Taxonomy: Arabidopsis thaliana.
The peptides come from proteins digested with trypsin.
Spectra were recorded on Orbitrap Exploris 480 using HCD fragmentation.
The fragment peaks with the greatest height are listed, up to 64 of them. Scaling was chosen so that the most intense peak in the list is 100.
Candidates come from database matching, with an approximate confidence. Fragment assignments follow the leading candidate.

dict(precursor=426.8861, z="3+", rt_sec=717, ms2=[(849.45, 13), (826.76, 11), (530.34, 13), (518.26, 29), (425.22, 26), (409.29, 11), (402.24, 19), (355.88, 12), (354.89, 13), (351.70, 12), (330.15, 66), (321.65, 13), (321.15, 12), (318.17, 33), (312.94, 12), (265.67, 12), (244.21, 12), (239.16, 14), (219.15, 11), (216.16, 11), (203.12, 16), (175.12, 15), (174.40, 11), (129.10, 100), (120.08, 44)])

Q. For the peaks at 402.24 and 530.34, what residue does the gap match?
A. Delta = 128.10; match: lysine (K) (residue mass 128.09).

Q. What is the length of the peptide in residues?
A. Peptide length = 11 residues.

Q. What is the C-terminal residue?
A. R = arginine.

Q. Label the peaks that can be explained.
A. y1 at 175.12 | y3 at 402.24 | y4 at 530.34 | y4^2+ at 265.67 | y6^2+ at 351.70 | y7 at 849.45 | y7^2+ at 425.22 | y9^2+ at 518.26 | imm(F) at 120.08

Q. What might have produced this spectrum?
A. DKGEFGDKNIR (99%)

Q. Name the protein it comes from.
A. Phospholipase D delta (PLDDELTA, Q9C5Y0), residues 59 to 69; it is shared, with other genes numbering 1.